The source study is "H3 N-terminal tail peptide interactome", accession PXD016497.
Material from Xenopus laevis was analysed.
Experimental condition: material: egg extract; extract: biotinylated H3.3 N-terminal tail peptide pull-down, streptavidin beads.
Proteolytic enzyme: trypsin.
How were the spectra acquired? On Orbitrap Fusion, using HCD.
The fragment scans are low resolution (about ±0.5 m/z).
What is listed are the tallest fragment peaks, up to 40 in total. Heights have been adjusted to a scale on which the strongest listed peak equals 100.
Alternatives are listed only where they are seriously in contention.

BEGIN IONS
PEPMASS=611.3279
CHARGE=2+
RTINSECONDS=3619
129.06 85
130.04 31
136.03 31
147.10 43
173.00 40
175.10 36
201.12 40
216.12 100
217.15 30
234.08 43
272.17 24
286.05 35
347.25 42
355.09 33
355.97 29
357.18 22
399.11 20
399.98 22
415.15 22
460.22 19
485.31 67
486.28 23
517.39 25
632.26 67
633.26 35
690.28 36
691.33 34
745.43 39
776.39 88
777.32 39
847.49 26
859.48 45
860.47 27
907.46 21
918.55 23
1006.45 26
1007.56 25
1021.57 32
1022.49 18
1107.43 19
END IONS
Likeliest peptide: TNFNIDGIISK
ID confidence: 99%
Next best: none
Calculated monoisotopic mass: 1220.6401 Da
Error: +0.9 ppm
Intensity explained: 42%
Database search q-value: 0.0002
Residues whose order the peaks leave open: T1-N2, G7-I8
Matched peaks:
| m/z | ion |
|---|---|
| 129.06 | y1-H2O+ |
| 147.10 | y1+ |
| 216.12 | b2+ |
| 234.08 | y2+ |
| 347.25 | y3+ |
| 460.22 | b4-NH3+ or y4+ |
| 517.39 | y5+ |
| 632.26 | y6+ |
| 633.26 | y6+ 13C |
| 745.43 | y7+ |
| 847.49 | a8+ |
| 859.48 | y8+ |
| 860.47 | y8+ 13C |
| 1006.45 | y9+ |